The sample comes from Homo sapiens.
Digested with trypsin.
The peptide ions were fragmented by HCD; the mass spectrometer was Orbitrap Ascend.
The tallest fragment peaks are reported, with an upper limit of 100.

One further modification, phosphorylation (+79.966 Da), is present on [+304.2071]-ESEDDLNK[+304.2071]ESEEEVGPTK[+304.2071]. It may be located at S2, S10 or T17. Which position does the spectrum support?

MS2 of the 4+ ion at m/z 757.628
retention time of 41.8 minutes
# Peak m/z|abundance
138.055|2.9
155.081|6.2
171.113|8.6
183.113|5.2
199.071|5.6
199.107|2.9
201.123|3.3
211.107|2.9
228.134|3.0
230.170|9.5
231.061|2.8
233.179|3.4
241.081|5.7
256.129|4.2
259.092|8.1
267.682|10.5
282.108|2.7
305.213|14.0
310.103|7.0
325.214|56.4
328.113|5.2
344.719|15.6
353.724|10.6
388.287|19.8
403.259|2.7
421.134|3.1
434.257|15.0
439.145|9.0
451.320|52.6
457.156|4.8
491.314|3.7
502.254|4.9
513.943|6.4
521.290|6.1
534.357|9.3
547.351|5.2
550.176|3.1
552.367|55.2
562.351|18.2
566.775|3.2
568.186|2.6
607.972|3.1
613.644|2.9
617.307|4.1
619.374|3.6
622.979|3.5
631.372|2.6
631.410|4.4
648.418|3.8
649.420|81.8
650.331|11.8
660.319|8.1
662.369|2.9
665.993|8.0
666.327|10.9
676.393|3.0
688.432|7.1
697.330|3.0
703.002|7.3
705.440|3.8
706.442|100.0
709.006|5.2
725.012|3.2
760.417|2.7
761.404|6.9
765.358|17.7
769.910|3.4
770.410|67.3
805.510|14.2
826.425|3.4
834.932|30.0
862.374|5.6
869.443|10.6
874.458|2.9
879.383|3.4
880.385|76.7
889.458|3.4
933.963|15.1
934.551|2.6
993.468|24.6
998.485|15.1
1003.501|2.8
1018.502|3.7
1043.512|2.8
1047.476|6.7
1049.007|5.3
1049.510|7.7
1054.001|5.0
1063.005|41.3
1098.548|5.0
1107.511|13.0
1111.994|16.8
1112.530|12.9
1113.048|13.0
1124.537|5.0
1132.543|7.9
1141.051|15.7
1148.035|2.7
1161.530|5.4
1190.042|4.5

Result: site S10, [+304.2071]-ESEDDLNK[+304.2071]ES[+79.9663]EEEVGPTK[+304.2071]. There is a fit between y3(2+) at 325.214, y3 at 649.420 and y4 at 706.442 and S10, and none between y3(2+) at 325.214, y3 at 649.420 and y4 at 706.442 and T17. Compatible with b8(2+) at 770.410, b9(2+) at 834.932 and b5 at 880.385: S10. Not compatible: S2.

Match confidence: confident, 99%
Ions assigned:
int GP: 155.081
int PT-CO: 171.113
int PT: 199.107
int LN: 228.134
int DD: 231.061
int EE-H2O: 241.081
int GPT: 256.129
int EE: 259.092
y2-H2O(2+): 267.682
cleaved tag: 305.213
y3(2+): 325.214
y4-H2O(2+): 344.719
y4(2+): 353.724
y5(2+): 403.259
b1: 434.257
y1: 451.320
b2: 521.290
y2-H2O: 534.357
int NK[+304.2071]: 547.351
y2: 552.367
int K[+304.2071]E: 562.351
y3-H2O: 631.410
y3: 649.420
b3: 650.331
int NK[+304.2071]E: 676.393
y4-H2O: 688.432
y4: 706.442
b8-H2O(2+): 761.404
b4: 765.358
b8(2+): 770.410
y5: 805.510
b9-NH3(2+): 826.425
b9(2+): 834.932
b5-H2O: 862.374
b10-H3PO4(2+): 869.443
b5: 880.385
b11-H3PO4(2+): 933.963
y6: 934.551
b6: 993.468
b12-H3PO4(2+): 998.485
b12(2+): 1047.476
b13-H3PO4(2+): 1063.005
b7: 1107.511
b13(2+): 1111.994
b15-H3PO4(2+): 1141.051
b14(2+): 1161.530
b15(2+): 1190.042